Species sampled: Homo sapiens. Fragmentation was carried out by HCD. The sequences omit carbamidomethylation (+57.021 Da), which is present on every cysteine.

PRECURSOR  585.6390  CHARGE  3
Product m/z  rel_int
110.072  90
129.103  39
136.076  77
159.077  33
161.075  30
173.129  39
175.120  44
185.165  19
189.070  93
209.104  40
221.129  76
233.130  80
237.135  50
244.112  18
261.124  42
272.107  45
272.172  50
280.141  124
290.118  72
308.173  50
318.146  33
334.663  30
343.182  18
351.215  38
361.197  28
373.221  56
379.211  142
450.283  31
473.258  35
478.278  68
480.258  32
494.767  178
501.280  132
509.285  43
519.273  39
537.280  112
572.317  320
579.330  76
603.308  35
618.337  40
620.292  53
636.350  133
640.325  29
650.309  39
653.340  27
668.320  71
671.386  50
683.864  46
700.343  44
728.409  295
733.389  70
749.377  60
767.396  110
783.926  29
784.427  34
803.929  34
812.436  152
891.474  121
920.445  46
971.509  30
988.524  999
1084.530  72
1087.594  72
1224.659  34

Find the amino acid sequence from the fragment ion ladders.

Precursor: m/z 585.6390; charge: 3+; neutral mass: 1753.895 Da.

y ions, from the C-terminus, starting at water plus a proton (19.018):
y1 175.120: +156.102 = R
y2 272.172: +97.052 = P
y3 373.221: +101.049 = T
y4 501.280: +128.059 = Q
y5 572.317: +71.037 = A
y6 671.386: +99.069 = V
y7 728.409: +57.023 = G
y8 891.474: +163.065 = Y
y9 988.524: +97.050 = P
y10 1087.594: +99.070 = V
y11 1224.659: +137.065 = H
From the end of the y ladder to the whole peptide (MH+): 530.24 = a gap that this step does not resolve

b series, read from the N-terminus, beginning at a proton (1.007):
b2 189.070: +188.063 = possibly G + M, or S + T (order not shown)
b3 290.118: +101.048 = T
b ion 668.320: +378.202 = a gap that this step does not resolve
b ion 767.396: +99.076 = V
b ion 1084.530: +317.134 = possibly M + W (order not shown)

Joining the ladders at b 290.118 and y 1224.659: 241.13 = possibly L/I + Q (order not shown)

That gives (188.063 Da)T(241.13 Da)HVPYGVAQTPR; these steps do not settle the rest.

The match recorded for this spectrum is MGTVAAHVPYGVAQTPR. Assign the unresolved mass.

- MG: calculated 188.062, observed 188.063
- VAA: calculated 241.143, observed 241.13
The peptide's calculated mass is 1753.893 Da.

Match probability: 99%
Annotation:
988.524 y9
572.317 y5
728.409 y7
494.767 y9²⁺
812.436 y16²⁺
379.211 int VAAH
501.280 y4
280.141 int AAH
891.474 y8
767.396 b8
189.070 b2
110.072 H immonium
233.130 int PY-CO
136.076 Y immonium
1087.594 y10
290.118 b3
1084.530 b11
668.320 b7
749.377 b8-H2O
373.221 y3
671.386 y6
272.172 y2
308.173 int AHV
237.135 int HV
683.864 y13²⁺
272.107 b3-H2O
175.120 y1
261.124 int PY
209.104 int AH
650.309 b7-H2O
803.929 y16-NH3²⁺
1224.659 y11
784.427 y15²⁺ isotope
318.146 int PYG
159.077 int GT
334.663 b7²⁺
161.075 a2
783.926 y15²⁺
640.325 a7